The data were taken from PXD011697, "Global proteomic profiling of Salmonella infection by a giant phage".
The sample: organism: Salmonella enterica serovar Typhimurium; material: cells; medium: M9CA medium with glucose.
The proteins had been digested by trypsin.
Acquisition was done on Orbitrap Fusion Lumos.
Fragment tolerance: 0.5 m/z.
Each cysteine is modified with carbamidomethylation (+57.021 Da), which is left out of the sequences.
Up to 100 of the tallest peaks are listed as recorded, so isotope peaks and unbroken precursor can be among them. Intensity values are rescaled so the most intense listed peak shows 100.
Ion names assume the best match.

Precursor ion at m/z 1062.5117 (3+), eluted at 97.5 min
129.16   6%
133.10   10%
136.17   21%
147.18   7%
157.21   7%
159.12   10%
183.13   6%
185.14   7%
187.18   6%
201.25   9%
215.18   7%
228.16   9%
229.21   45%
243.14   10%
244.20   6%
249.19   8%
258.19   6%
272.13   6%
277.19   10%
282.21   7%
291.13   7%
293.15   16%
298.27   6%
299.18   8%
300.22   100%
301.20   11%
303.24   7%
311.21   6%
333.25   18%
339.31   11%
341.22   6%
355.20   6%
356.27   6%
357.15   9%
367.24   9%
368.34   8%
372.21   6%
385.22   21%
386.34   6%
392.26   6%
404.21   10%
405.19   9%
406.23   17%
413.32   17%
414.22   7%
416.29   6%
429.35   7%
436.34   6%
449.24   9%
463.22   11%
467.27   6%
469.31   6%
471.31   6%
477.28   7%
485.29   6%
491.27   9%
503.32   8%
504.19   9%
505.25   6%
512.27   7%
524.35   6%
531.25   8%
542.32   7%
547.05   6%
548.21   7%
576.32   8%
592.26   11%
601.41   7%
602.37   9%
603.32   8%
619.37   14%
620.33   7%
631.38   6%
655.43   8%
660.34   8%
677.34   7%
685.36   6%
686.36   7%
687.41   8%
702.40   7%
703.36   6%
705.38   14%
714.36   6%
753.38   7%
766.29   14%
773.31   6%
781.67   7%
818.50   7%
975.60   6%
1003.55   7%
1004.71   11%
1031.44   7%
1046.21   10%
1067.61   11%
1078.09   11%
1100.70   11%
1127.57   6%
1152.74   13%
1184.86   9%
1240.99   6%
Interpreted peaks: y1 +K (147.18), y2 +W (333.25), y3 +A (404.21), y4 +S (491.27), y5 +Q (619.37), y6 +M[Oxidation] (766.29), y9 +STI (1067.61), y11(2+) +GH (631.38), y17(2+) (1004.71), y18(2+) +M[Oxidation] (1078.09), y19(2+) +V (1127.57), y20(2+) +N (1184.86), b2 +LD (229.21), b3 +A (300.22), b4 +L (413.32), b5 +Y (576.32), b6 +E (705.38), b7 +L (818.50), y1-H2O (129.16), y5-H2O (601.41), y5-NH3 (602.37), b3-H2O (282.21), b6-H2O (687.41), a2 (201.25), a3 (272.13), imm Y (136.17), imm W (159.12), y5 M+1 (620.33)
Peptide candidates:
  LDALYELNVM[Oxidation]EQVYNLGHSTIM[Oxidation]QSAWK - 99%
Formula: C141H217N35O45S2
Calculated monoisotopic mass: 3184.5209 Da
Intensity explained: 42%
Bond coverage: 17 of 26
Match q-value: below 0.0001
Order not shown by the fragments: L1-D2, E11-L16, G17-H18, S19-I21